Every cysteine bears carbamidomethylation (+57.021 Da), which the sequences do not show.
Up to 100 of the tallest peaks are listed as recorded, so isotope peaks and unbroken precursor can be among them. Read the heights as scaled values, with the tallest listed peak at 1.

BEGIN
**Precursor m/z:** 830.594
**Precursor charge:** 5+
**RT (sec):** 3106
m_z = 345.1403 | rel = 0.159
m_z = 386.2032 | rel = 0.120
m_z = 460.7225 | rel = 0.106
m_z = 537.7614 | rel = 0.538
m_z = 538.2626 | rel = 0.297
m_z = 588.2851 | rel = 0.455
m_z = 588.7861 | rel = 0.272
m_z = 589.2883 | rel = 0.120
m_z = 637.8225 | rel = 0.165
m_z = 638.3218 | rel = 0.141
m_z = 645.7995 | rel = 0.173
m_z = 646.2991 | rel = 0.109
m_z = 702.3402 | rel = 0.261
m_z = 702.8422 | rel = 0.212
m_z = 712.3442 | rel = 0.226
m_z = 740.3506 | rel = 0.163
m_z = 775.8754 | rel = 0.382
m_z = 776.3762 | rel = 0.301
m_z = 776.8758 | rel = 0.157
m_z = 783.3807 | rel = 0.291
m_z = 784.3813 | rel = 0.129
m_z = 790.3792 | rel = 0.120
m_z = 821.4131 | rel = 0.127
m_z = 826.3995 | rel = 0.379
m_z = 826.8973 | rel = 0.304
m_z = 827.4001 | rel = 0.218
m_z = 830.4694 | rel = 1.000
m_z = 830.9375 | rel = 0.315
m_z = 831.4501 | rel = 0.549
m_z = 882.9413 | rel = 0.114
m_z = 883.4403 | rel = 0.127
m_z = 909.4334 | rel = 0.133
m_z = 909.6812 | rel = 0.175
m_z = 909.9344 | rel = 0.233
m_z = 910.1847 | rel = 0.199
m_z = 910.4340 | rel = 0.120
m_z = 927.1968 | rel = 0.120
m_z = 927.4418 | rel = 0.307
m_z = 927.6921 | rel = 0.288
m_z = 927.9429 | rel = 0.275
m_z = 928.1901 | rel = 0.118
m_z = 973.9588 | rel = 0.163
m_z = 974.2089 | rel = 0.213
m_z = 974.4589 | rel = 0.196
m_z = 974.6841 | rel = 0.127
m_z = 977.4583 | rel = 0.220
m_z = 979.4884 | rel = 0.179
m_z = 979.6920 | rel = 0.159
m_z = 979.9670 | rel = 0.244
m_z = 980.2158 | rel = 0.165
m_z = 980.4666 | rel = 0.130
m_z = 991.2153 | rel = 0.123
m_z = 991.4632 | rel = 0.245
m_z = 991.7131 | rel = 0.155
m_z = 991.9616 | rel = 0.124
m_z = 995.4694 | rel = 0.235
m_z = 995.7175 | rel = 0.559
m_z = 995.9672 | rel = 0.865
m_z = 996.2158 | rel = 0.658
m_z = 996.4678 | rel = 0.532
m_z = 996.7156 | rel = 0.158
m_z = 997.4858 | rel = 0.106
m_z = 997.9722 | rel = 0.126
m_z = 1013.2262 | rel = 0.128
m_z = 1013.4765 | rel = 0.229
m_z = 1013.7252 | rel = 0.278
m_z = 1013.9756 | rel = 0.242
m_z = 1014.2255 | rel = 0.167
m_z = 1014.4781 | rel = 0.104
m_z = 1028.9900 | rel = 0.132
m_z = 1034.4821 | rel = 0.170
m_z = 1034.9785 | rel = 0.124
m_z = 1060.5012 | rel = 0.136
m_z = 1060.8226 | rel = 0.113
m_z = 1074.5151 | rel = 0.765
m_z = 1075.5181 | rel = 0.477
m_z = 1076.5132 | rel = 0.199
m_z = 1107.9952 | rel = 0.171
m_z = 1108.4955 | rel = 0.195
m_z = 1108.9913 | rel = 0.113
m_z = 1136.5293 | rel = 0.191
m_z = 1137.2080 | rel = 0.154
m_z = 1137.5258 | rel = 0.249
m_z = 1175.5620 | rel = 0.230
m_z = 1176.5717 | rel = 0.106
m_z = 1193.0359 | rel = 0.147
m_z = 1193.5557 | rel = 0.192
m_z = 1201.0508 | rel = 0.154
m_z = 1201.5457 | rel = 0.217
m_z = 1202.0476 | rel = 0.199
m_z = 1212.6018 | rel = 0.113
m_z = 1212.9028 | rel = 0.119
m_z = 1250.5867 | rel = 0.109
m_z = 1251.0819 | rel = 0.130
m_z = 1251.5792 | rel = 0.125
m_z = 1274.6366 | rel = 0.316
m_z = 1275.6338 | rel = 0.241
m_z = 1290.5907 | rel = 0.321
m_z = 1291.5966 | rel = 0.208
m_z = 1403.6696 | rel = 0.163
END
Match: VASGEAGGITQHIGAYHVETDSGM[+15.9949]ITFLDTPGHAAFTSMR
Confidence in the match: 99%
Calculated mass: 4147.9368 Da
Cleavages seen: 14 of 39
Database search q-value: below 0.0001
Source protein: Translation initiation factor IF-2 (infB, Q7MYY7)
Protein positions: 435-474
Protein's organism: Photorhabdus laumondii
Neutral mass: 4147.934 Da
Order not shown by the fragments: V1-H17, T20-M24, A35-R40
Ion assignments: 345.1403 (ASGE internal), 460.7225 (y(8)^2), 537.7614 (y(10)^2), 538.2626 (y(10)^2 iso1), 588.2851 (y(11)^2), 588.7861 (y(11)^2 iso1), 589.2883 (y(11)^2 iso2), 645.7995 (y(12)^2), 646.2991 (y(12)^2 iso1), 702.3402 (y(13)^2), 702.8422 (y(13)^2 iso1), 712.3442 (y(6)), 775.8754 (y(14)^2), 776.3762 (y(14)^2 iso1), 776.8758 (y(14)^2 iso2), 783.3807 (y(7)), 784.3813 (y(7) iso1), 826.3995 (y(15)^2), 826.8973 (y(15)^2 iso1), 827.4001 (y(15)^2 iso2), 882.9413 (y(16)^2), 883.4403 (y(16)^2 iso1), 977.4583 (y(9)), 1074.5151 (y(10)), 1075.5181 (y(10) iso1), 1076.5132 (y(10) iso2), 1136.5293 (y(21)^2), 1175.5620 (y(11)), 1176.5717 (y(11) iso1), 1193.0359 (b(24)^2), 1193.5557 (b(24)^2 iso1), 1201.0508 (y(22)^2), 1201.5457 (y(22)^2 iso1), 1202.0476 (y(22)^2 iso2), 1250.5867 (y(23)^2), 1251.0819 (y(23)^2 iso1), 1251.5792 (y(23)^2 iso2), 1290.5907 (y(12)), 1291.5966 (y(12) iso1), 1403.6696 (y(13))

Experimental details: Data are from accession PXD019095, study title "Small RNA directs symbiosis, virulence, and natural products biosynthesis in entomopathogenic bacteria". Material from Photorhabdus laumondii was analysed. Cell pellets lysed in deoxycholate buffer, reduced with TCEP, alkylated with chloroacetamide, trypsin digested, desalted on C18 spin columns; nanoLC C18 30 min gradient on Q Exactive Plus, label-free quantification. The digesting enzyme was trypsin.